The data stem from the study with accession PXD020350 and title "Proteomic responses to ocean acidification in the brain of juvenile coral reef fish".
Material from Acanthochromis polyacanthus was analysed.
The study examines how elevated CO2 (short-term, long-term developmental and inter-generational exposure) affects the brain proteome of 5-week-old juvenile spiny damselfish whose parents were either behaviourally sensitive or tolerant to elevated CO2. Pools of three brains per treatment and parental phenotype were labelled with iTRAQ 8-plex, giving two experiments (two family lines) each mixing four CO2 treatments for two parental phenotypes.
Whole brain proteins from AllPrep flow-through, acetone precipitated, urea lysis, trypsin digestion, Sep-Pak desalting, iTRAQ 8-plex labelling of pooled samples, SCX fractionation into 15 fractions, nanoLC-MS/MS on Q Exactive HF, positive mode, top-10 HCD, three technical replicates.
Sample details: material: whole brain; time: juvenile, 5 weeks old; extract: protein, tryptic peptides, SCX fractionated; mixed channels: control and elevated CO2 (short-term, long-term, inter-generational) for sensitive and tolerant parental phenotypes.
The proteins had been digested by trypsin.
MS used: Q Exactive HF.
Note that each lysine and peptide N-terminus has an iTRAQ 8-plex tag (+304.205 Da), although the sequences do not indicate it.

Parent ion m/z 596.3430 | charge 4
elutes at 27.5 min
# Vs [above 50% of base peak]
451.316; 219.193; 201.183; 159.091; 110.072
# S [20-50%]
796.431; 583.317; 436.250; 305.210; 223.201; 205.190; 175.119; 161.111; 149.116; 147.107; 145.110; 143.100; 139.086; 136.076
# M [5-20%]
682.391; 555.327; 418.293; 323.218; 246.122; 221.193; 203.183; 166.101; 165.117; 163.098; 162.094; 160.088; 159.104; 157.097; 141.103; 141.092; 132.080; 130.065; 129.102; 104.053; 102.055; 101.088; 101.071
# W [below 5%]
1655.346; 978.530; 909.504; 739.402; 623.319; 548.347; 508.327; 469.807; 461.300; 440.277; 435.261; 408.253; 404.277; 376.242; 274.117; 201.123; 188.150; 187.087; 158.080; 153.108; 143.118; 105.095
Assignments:
  104.053 Imm-M
  159.091 Imm-W
  305.210 intact tag
  408.253 a1
  436.250 b1
  451.316 y1
  555.327 a2
  583.317 b2
  682.391 b3
  739.402 b4
  796.431 b5
  909.504 b6
  978.530 b7-H2O
Peptide: MFVGGLSWDTTKK
Certainty: near certain, 99%
Modified residues: only the fixed ones; Molecular formula: C88[13C]21H176N25[15N]3O28S; Error: -4.9 ppm; Bonds covered: 7 of 12; Observed mass: 2381.343 Da; Order taken from the database: S7-K12